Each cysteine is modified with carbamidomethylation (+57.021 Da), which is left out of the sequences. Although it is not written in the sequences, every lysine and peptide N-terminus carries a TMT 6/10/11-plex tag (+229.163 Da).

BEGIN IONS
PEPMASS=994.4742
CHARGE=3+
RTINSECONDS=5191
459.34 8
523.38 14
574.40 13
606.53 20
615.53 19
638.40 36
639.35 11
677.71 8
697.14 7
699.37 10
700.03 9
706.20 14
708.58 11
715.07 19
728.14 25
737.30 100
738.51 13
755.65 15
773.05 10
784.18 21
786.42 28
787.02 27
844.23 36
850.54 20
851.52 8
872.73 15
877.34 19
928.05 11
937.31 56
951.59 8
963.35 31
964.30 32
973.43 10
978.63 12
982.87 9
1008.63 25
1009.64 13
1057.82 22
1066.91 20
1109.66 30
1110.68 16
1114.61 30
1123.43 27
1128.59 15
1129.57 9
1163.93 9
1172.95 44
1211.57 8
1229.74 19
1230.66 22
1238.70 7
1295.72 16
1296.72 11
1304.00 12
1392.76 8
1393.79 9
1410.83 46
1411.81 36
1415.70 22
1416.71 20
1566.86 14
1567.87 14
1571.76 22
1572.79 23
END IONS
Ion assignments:
ion	m/z
y2	523.38
y3	638.40
y5	850.54
y6	951.59
y7	1008.63
y8	1109.66
y9	1238.70
y10	1295.72
y11	1410.83
y11 2+	706.20
y12 2+	755.65
y13	1566.86
y13 2+	784.18
y14 2+	877.34
b7	1128.59
b8	1229.74
b8 2+	615.53
b9	1415.70
b9 2+	708.58
b11	1571.76
b11 2+	786.42
b12 2+	844.23
b13 2+	872.73
b14 2+	937.31
b19 2+	1172.95
y11-H2O	1392.76
y11-H2O 2+	697.14
b8-H2O	1211.57
b15-H2O 2+	978.63
y4 or b10 2+	737.30
y3 isotope	639.35
y5 isotope	851.52
y7 isotope	1009.64
y8 isotope	1110.68
b7 isotope	1129.57
y10 isotope	1296.72
y11 isotope	1411.81
b9 isotope	1416.71
y13 isotope	1567.87
b11 isotope	1572.79
Proposed peptide: HTQENCETWGVN[Deamidated]GETGTLVDM[Oxidation]K - 95%
Monoisotopic mass: 2980.3948 Da
Precursor error: +2.0 ppm
Matched intensity: 68%
From protein: T-complex protein 1 subunit gamma (CCT3, P49368)
Neutral mass: 2980.401 Da

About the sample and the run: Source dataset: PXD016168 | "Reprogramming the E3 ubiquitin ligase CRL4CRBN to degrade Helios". The biological source of the sample is Homo sapiens. The study develops small-molecule molecular glues that reprogram the CRL4-CRBN E3 ligase to degrade the Treg transcription factor Helios. Global proteomics in Jurkat cells treated with DMSO (triplicate) or 1 µM of compound ALV1 or ALV2 for 4 hours assesses degradation selectivity, with all conditions multiplexed in one TMT 11-plex pool analysed as 24 fractions. Conditions of this sample: run type: fraction series; strain: Jurkat; material: cells; health: T-cell acute lymphoblastic leukemia cell line; time: 4 hours; tmt channels: vehicle (DMSO) x3, ALV1 1 µM, ALV2 1 µM; fraction: 12. The digestion used trypsin. The instrument was Orbitrap Fusion Lumos, and the fragmentation method was CID. Fragments were measured at unit resolution, so match them within 0.5 m/z.